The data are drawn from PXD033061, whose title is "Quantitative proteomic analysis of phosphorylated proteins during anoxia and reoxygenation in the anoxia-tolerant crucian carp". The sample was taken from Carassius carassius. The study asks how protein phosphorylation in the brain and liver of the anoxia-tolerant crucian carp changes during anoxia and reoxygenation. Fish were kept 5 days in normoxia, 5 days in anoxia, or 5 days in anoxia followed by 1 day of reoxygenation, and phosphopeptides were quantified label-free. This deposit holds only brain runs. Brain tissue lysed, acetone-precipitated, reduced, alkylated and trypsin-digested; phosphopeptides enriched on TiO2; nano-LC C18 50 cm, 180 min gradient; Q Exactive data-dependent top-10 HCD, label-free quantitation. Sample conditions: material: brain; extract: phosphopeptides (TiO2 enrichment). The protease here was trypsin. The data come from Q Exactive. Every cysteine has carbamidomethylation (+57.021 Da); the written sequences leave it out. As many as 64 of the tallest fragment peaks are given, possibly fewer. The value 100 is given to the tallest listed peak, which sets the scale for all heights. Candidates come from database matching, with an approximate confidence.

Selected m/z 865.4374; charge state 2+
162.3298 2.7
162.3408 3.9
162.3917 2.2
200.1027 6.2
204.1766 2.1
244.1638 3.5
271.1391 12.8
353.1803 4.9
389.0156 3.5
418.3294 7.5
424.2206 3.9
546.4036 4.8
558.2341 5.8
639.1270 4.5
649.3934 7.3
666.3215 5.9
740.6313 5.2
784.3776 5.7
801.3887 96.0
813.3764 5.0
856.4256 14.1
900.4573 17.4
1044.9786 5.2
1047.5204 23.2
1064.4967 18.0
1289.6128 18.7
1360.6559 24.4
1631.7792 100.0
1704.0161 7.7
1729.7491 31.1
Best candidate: QAAVANQFVPMNTNPK (high)
Elemental formula: C75H120N22O23S
Precursor error: -0.9 ppm
Matched intensity: 53%
Bonds covered: 8 of 15
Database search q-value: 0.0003
Residues the ladder does not order: Q1-A2, N6-Q7, P10-N14, P15-K16
Interpreted peaks:
162.3298 2.7 (unassigned)
162.3408 3.9 (unassigned)
162.3917 2.2 (unassigned)
200.1027 6.2 (b2)
204.1766 2.1 (unassigned)
244.1638 3.5 (y2)
271.1391 12.8 (b3)
353.1803 4.9 (b4-17)
389.0156 3.5 (unassigned)
418.3294 7.5 (unassigned)
424.2206 3.9 (b5-17)
546.4036 4.8 (unassigned)
558.2341 5.8 (int PMNTN)
639.1270 4.5 (unassigned)
649.3934 7.3 (unassigned)
666.3215 5.9 (b7-17)
740.6313 5.2 (unassigned)
784.3776 5.7 (unassigned)
801.3887 96.0 (y7)
813.3764 5.0 (b8-17)
856.4256 14.1 (prec-18^2)
900.4573 17.4 (y8)
1044.9786 5.2 (unassigned)
1047.5204 23.2 (y9)
1064.4967 18.0 (unassigned)
1289.6128 18.7 (y11)
1360.6559 24.4 (y12)
1631.7792 100.0 (unassigned)
1704.0161 7.7 (unassigned)
1729.7491 31.1 (unassigned)